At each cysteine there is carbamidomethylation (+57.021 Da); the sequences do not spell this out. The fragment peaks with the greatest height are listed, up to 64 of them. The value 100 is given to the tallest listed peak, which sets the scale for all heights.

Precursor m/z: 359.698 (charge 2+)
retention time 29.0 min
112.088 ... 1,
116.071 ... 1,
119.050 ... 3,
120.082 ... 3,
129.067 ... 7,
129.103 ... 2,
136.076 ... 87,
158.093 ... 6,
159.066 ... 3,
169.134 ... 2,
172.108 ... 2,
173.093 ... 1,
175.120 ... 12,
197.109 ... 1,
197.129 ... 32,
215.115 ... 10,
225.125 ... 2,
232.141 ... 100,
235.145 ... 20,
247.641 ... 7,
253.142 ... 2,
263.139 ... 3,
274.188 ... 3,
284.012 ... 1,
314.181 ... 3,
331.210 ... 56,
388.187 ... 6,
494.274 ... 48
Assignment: [Gln->pyro-Glu]-QIYVGR (prob. 95%)
Modifications: cyclisation to pyroglutamate on the N-terminus | Elemental formula: C33H51N9O9 | Theoretical neutral mass: 717.3810 Da | Matched intensity: 93% | Backbone bonds with an ion: 4 of 5 | Stretches of unproven order: Q1-I2
Peak assignments:
112.088 ... 1 imm(R-NH3),
116.071 ... 1 ?,
119.050 ... 3 ?,
120.082 ... 3 ?,
129.067 ... 7 ?,
129.103 ... 2 ?,
136.076 ... 87 imm(Y),
158.093 ... 6 y1-NH3,
159.066 ... 3 ?,
169.134 ... 2 ?,
172.108 ... 2 ?,
173.093 ... 1 ?,
175.120 ... 12 y1,
197.109 ... 1 ?,
197.129 ... 32 a2,
215.115 ... 10 y2-NH3,
225.125 ... 2 b2,
232.141 ... 100 y2,
235.145 ... 20 int(YV-CO),
247.641 ... 7 y4²⁺,
253.142 ... 2 ?,
263.139 ... 3 int(YV),
274.188 ... 3 ?,
284.012 ... 1 ?,
314.181 ... 3 y3-NH3,
331.210 ... 56 y3,
388.187 ... 6 b3,
494.274 ... 48 y4

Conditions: Sample organism: Homo sapiens. The digest was prepared with trypsin. Fragmentation used: HCD.